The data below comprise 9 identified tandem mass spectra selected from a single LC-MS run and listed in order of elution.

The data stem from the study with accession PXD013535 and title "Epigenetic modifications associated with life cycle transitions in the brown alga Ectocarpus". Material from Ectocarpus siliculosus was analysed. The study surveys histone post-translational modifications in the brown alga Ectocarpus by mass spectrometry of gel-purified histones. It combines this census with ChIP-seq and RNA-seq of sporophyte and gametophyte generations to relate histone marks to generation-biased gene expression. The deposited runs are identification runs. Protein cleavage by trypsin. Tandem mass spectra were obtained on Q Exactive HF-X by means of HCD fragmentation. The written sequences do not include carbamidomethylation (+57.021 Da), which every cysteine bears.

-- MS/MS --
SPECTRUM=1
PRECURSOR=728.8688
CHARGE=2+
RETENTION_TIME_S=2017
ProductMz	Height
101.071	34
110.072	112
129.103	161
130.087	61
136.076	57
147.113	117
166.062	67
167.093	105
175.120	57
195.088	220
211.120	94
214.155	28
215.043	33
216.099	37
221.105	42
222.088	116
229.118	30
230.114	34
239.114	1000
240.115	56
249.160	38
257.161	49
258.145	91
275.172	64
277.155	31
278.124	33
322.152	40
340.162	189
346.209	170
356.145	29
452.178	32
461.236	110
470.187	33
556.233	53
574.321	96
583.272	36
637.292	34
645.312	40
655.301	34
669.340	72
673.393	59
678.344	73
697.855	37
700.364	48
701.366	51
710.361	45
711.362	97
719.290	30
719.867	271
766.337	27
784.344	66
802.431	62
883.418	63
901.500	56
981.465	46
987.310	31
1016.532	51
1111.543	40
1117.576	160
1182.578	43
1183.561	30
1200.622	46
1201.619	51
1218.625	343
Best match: THTTDVEVLDAQK
Match probability: 99%
Monoisotopic mass: 1455.7205 Da
Share of listed intensity explained: 72%
Backbone bonds with an ion: 12 of 12
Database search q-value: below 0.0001
Peak identities: immonium Q 101.071; immonium H 110.072; y1-H2O 129.103; y1-NH3 130.087; y1 147.113; a2 211.120; b2-H2O 221.105; VE internal 229.118; b2 239.114; y2-H2O 257.161; y2-NH3 258.145; y2 275.172; b3-H2O 322.152; b3 340.162; y3 346.209; y4 461.236; b5 556.233; y5 574.321; b6-H2O 637.292; b6 655.301; y12-H2O++ 669.340; y6 673.393; y12++ 678.344; precursor-H2O++ 719.867; b7-H2O 766.337; b7 784.344; y7 802.431; b8 883.418; y8 901.500; y9 1016.532; y10 1117.576; y11-H2O 1200.622; y11-H2O isotope 1201.619; y11 1218.625

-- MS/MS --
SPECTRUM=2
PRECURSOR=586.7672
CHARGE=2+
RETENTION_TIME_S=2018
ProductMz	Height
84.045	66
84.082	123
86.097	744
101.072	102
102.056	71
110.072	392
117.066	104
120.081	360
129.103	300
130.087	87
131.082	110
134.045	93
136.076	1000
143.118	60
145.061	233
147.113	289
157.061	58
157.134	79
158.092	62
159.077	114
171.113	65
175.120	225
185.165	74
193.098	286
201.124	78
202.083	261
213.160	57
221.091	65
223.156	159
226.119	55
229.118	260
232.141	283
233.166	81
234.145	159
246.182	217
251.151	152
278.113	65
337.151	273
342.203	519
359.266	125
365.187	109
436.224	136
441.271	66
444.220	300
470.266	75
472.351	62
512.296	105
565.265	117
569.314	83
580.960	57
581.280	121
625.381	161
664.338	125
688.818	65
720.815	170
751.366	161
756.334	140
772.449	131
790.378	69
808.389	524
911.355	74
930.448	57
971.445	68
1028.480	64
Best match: SGGYGSVEAMSK
Match probability: 99%
Monoisotopic mass: 1171.5179 Da
Share of listed intensity explained: 38%
Backbone bonds with an ion: 10 of 11
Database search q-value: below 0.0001
Peak identities: immonium E-H2O 84.045; immonium K-NH3 84.082; immonium E 102.056; a2 117.066; y1-H2O 129.103; y1-NH3 130.087; immonium Y 136.076; b2 145.061; y1 147.113; b3 202.083; y2 234.145; GGY internal 278.113; y3 365.187; y4 436.224; y5 565.265; y6 664.338; y7 751.366; y8-H2O 790.378; y8 808.389; y9 971.445; y10 1028.480
Likely co-fragmented peptide: RGQAVLFYNQHPDGR (3+, m/z 586.63): y1 175.120; y2 232.141; y4 444.220; b5 512.296; y5 581.280; b6 625.381; b7 772.449

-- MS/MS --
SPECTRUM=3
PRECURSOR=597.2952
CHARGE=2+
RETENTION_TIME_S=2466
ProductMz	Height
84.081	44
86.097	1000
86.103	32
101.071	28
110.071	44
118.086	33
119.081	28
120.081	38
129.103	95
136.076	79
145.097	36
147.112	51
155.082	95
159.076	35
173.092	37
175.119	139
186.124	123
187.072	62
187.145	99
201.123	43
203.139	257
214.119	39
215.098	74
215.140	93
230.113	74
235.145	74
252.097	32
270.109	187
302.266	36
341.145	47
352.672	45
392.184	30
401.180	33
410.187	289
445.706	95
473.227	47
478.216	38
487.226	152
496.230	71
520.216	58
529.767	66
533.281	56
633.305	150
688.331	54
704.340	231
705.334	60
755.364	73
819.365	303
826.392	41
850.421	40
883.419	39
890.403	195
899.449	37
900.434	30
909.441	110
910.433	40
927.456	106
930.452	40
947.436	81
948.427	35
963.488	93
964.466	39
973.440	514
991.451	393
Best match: M[+15.9949]RSELADATIA
Match probability: 99%
Monoisotopic mass: 1192.5758 Da
Share of listed intensity explained: 66%
Backbone bonds with an ion: 6 of 10
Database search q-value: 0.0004
Peak identities: immonium L/I 86.097; AT-CO internal 145.097; AT-H2O internal 155.082; AD-CO internal 159.076; AT internal 173.092; AD internal 187.072; TI-CO internal 187.145; y2 203.139; TI internal 215.140; b6++ 352.672; b7-H2O++ 401.180; b7++ 410.187; b8++ 445.706; b9-H2O++ 487.226; b9++ 496.230; b4 520.216; b5 633.305; b6 704.340; b7-CH4SO 755.364; b7 819.365; b8 890.403; b9-CH4SO 927.456; b9-H2O 973.440; b9 991.451

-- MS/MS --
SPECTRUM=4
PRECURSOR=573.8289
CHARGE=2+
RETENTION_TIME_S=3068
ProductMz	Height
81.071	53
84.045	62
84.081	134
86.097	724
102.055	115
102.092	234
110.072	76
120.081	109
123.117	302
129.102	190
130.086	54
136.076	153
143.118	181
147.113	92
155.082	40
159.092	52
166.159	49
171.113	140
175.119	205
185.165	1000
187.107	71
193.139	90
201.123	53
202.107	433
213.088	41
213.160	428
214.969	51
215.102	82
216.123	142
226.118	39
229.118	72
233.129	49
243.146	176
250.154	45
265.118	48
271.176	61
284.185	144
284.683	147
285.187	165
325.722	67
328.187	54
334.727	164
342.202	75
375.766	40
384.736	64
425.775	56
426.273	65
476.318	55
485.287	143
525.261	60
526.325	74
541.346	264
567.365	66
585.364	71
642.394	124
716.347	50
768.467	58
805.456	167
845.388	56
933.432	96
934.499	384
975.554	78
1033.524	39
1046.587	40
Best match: LVEYTPVAVR
Match probability: 99%
Monoisotopic mass: 1145.6445 Da
Share of listed intensity explained: 49%
Backbone bonds with an ion: 5 of 9
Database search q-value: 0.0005
Peak identities: immonium E-H2O 84.045; immonium L/I 86.097; immonium E 102.055; immonium Y 136.076; VA-CO internal 143.118; VA internal 171.113; y1 175.119; a2 185.165; VE-CO internal 201.123; b2 213.160; VE internal 229.118; YT internal 265.118; y5++ 271.176; b3 342.202; y5 541.346; y6 642.394; y7 805.456; y8 934.499

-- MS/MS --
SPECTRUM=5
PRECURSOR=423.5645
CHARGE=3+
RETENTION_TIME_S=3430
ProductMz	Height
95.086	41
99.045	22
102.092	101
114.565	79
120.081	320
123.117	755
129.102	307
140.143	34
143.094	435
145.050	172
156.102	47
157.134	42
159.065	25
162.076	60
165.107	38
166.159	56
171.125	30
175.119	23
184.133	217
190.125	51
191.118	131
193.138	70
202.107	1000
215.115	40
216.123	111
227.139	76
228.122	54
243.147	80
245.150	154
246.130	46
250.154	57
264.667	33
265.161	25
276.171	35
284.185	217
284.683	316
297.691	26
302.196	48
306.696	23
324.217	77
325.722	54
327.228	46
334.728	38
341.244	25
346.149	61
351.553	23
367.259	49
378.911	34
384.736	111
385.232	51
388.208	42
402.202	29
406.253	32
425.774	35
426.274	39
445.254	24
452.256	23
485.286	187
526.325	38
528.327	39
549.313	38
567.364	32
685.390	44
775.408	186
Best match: AFFKPEFLNR
Match probability: 90%
Monoisotopic mass: 1267.6713 Da
Share of listed intensity explained: 11%
Backbone bonds with an ion: 4 of 9
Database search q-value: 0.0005
Peak identities: immonium F 120.081; y1 175.119; a2 191.118; y6++ 388.208; y7++ 452.256; y4 549.313; y6 775.408

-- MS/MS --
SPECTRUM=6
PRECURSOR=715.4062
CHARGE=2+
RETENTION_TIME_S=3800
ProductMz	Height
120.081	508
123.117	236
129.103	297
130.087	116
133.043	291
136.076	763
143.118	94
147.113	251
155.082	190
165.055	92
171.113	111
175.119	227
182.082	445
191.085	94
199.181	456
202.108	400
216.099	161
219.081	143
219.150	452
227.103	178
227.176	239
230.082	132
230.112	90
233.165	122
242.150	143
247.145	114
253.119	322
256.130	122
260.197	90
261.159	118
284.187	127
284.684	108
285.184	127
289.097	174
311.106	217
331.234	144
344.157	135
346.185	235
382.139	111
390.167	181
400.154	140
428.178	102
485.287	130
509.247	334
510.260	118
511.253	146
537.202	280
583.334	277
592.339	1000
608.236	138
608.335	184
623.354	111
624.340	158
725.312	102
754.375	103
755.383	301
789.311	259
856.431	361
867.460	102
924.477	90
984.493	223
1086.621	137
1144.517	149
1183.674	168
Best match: FVPGTGDQVVVALK
Match probability: 90%
Monoisotopic mass: 1428.7977 Da
Share of listed intensity explained: 29%
Backbone bonds with an ion: 5 of 13
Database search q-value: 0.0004
Peak identities: immonium F 120.081; y1-H2O 129.103; y1-NH3 130.087; y1 147.113; GTG internal 216.099; a2 219.150; b2 247.145; PGT internal 256.130; y2 260.197; y3 331.234; PGTGD internal 428.178; y12-H2O++ 583.334; y12++ 592.339; y11 1086.621; y12 1183.674

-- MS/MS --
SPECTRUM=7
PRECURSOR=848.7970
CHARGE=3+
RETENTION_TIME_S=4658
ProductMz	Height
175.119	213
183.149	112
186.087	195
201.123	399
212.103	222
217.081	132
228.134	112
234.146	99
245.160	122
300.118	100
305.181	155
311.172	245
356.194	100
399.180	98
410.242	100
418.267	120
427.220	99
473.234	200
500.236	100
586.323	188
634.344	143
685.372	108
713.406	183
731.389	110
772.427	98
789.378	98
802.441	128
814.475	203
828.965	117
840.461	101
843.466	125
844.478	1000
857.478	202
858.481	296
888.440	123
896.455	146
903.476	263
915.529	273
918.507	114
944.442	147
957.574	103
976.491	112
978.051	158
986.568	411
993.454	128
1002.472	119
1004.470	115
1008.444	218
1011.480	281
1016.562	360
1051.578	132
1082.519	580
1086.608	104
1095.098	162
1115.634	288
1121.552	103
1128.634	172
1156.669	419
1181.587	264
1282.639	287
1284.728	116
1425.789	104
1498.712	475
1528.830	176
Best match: VAGQSFGQLKPVVM[+15.9949]ELPITDITGK
Match probability: 99%
Monoisotopic mass: 2543.3669 Da
Share of listed intensity explained: 28%
Backbone bonds with an ion: 12 of 23
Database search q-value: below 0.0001
Peak identities: y4-NH3++ 201.123; b3 228.134; y3 305.181; b4 356.194; y4 418.267; PITD internal 427.220; y6 634.344; y15++ 828.965; y8 844.478; y9 957.574; y18++ 978.051; b10 1016.562; y19++ 1051.578; y10 1086.608; y20++ 1095.098; y14 1528.830

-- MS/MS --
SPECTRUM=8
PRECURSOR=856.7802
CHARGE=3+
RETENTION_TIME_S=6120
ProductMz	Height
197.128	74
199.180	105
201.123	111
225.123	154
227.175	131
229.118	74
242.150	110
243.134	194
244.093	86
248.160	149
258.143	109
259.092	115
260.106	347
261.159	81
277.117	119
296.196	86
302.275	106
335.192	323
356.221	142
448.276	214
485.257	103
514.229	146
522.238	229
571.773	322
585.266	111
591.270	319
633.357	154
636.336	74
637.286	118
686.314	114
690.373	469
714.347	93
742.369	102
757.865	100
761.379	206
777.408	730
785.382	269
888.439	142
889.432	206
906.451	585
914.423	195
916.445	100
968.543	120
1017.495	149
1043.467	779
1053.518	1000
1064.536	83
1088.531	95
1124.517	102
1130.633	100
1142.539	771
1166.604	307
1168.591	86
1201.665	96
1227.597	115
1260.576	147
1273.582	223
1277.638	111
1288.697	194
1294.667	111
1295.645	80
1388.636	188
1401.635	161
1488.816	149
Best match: SGLAAAAAELLLVGAGDAQQAVGTEER
Match probability: 90%
Monoisotopic mass: 2567.3191 Da
Share of listed intensity explained: 14%
Backbone bonds with an ion: 10 of 26
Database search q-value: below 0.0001
Peak identities: b3 258.143; y5 591.270; y14-NH3++ 686.314; b9 742.369; y7 761.379; y8 889.432; b11 968.543; y9 1017.495; y10 1088.531; y12 1260.576; y14 1388.636

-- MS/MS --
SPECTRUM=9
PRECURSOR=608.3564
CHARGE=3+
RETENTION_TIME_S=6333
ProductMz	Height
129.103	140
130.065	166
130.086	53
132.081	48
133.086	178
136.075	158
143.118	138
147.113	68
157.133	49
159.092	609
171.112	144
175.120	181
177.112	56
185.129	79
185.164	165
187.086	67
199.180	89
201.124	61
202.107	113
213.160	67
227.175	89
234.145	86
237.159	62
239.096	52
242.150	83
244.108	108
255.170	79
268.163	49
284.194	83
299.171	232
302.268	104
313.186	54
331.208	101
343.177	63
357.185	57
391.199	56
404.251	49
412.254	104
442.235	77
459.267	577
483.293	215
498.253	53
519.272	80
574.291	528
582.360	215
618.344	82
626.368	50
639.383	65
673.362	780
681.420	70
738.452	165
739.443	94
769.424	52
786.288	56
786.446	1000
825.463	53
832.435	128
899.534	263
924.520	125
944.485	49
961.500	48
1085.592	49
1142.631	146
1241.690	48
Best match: VAQLAVVGWILVDQGVR
Match probability: 99%
Monoisotopic mass: 1822.0465 Da
Share of listed intensity explained: 72%
Backbone bonds with an ion: 14 of 16
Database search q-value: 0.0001
Peak identities: a2 143.118; LA-CO internal 157.133; immonium W 159.092; b2 171.112; y1 175.120; LA internal 185.129; LV-CO internal 185.164; IL-CO internal 199.180; LV internal 213.160; IL internal 227.175; QL internal 242.150; GW internal 244.108; b3 299.171; AQL internal 313.186; y3 331.208; VGW internal 343.177; b4 412.254; y4-NH3 442.235; y4 459.267; b5 483.293; y5 574.291; b6 582.360; y6 673.362; b7 681.420; b8 738.452; y7-NH3 769.424; y7 786.446; y8 899.534; b9 924.520; y10 1142.631; y11 1241.690